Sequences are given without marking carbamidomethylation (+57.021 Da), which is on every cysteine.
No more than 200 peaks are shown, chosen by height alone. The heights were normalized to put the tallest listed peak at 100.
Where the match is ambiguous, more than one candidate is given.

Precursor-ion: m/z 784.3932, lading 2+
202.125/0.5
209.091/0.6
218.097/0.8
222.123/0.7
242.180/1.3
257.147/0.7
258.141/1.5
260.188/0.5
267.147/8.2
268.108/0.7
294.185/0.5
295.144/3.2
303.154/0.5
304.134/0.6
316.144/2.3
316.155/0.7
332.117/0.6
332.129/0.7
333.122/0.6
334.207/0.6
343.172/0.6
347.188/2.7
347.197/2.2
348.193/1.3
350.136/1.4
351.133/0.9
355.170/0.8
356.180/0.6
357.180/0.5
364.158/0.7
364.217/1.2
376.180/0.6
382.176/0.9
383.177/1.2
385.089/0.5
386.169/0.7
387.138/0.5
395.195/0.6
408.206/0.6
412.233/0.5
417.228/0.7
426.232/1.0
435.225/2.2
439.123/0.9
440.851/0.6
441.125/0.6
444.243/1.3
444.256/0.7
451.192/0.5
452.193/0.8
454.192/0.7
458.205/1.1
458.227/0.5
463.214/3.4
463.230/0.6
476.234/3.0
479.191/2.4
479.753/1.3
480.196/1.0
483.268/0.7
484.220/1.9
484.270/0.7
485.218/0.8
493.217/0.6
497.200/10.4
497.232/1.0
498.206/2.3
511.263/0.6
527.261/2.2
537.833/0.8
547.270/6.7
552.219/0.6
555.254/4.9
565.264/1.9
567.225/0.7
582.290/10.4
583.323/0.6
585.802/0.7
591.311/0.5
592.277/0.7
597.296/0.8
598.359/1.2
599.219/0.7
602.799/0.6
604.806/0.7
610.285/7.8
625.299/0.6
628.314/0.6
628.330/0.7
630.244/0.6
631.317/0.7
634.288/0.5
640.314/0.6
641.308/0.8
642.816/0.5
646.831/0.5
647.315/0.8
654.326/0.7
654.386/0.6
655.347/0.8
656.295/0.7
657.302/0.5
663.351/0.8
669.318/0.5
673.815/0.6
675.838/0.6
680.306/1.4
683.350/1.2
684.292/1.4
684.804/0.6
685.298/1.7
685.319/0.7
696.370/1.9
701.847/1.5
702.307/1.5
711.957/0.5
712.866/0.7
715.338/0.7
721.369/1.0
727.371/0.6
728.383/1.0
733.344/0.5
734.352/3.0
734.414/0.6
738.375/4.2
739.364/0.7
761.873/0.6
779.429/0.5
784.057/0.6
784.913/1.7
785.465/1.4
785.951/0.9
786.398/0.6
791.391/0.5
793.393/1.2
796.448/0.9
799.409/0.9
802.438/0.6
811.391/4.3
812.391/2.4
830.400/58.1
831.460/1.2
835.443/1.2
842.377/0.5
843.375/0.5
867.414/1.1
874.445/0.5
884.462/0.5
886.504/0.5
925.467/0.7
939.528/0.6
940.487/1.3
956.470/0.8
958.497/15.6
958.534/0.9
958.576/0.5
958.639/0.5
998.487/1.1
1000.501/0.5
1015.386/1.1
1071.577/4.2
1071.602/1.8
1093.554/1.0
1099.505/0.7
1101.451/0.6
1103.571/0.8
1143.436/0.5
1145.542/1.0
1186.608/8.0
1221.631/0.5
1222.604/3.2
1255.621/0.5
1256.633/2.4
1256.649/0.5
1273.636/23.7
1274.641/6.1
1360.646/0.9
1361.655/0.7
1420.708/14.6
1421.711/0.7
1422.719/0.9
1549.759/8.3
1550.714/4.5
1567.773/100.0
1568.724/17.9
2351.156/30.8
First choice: FFSDLKPWAEAEK 0.99
Formula: C75H106N16O21 | Calculated mass: 1566.7718 Da | Intensity explained: 64% | Bond coverage: 10 of 12 | Measured neutral mass: 1566.772 Da | Stretches of unproven order: A11-K13
Marked peaks: 258.14 (y(2)-H2O+), 267.15 (a(2)+), 295.14 (b(2)+), 347.19 (y(3)+), 348.19 (y(3)+ isotope), 350.14 (internal FSD), 382.18 (b(3)+), 412.23 (internal KPW), 444.24 (internal SDLK), 458.21 (internal WAEA), 458.23 (y(4)-H2O+), 463.21 (internal FSDL), 476.23 (y(4)+), 479.19 (b(4)-H2O+), 479.75 (y(8)++), 480.20 (b(4)-H2O+ isotope), 483.27 (internal KPWA), 484.22 (internal PWAE), 497.20 (b(4)+), 498.21 (b(4)+ isotope), 511.26 (b(8)++), 547.27 (y(5)+), 555.25 (internal PWAEA), 582.29 (a(5)+), 592.28 (b(5)-H2O+), 610.29 (b(5)+), 628.31 (y(11)-H2O++), 684.29 (internal PWAEAE), 701.85 (y(12)-H2O++), 715.34 (y(6)-H2O+), 733.34 (y(6)+), 738.38 (b(6)+), 830.40 (y(7)+), 940.49 (y(8)-H2O+), 958.50 (y(8)+), 1071.58 (y(9)+), 1186.61 (y(10)+), 1255.62 (y(11)-H2O+), 1273.64 (y(11)+), 1274.64 (y(11)+ isotope), 1420.71 (y(12)+), 1421.71 (y(12)+ isotope), 1422.72 (y(12)+ 2nd isotope), 1567.77 (p+)

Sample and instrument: The protease here was trypsin. Instrument = timsTOF Pro.